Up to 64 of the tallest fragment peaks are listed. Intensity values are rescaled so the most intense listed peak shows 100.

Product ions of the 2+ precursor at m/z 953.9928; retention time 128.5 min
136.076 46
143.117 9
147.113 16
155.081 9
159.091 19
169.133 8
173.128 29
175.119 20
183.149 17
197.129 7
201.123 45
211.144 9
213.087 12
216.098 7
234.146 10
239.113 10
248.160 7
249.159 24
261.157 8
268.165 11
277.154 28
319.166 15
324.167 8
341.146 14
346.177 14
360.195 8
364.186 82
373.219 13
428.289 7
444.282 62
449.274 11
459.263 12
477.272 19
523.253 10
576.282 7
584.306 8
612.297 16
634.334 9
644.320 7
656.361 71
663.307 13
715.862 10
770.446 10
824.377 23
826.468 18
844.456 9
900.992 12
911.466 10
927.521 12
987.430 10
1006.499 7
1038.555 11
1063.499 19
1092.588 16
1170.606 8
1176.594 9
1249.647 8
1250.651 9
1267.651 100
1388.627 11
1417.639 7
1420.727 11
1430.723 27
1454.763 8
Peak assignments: 147.113 -> y(1) +K | 234.146 -> y(2) +S | 444.282 -> y(4) +PL | 656.361 -> y(6) +PD | 826.468 -> y(8) +GL | 927.521 -> y(9) +T | 1170.606 -> y(11) +N[+0.9840]Q | 1267.651 -> y(12) +P | 634.334 -> y(12)++ | 1430.723 -> y(13) +Y | 715.862 -> y(13)++ | 201.123 -> b(2) +TV | 364.186 -> b(3) +Y | 477.272 -> b(4) +L | 1038.555 -> y(10)-NH3 | 1249.647 -> y(12)-H2O | 346.177 -> b(3)-H2O | 459.263 -> b(4)-H2O | 1063.499 -> b(9)-H2O | 173.128 -> a(2) | 449.274 -> a(4) | 183.149 -> int(LP-CO) | 211.144 -> int(LP) | 213.087 -> int(PN[+0.9840]) | 249.159 -> int(YL-CO) | 268.165 -> int(GLP) | 277.154 -> int(YL) | 341.146 -> int(PN[+0.9840]Q) | 612.297 -> int(PN[+0.9840]QTGL) | 136.076 -> imm. Y | 1250.651 -> y(12)-H2O M+1
Top hit: TVYLYPN[+0.9840]QTGLPDPLSK
Confidence: medium, 80%
Lower-ranked matches: TVYLYPNQ[+0.9840]TGLPDPLSK - very low, 20%
Positional isomers that this scan does not fully resolve.
Protein match: Aggrecan core protein (Acan, Q61282)
Protein's organism: Mus musculus

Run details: Organism: Mus musculus. Conditions of this sample: genotype: wild type. Digested with trypsin. Fragmentation: HCD; instrument: Q Exactive Plus.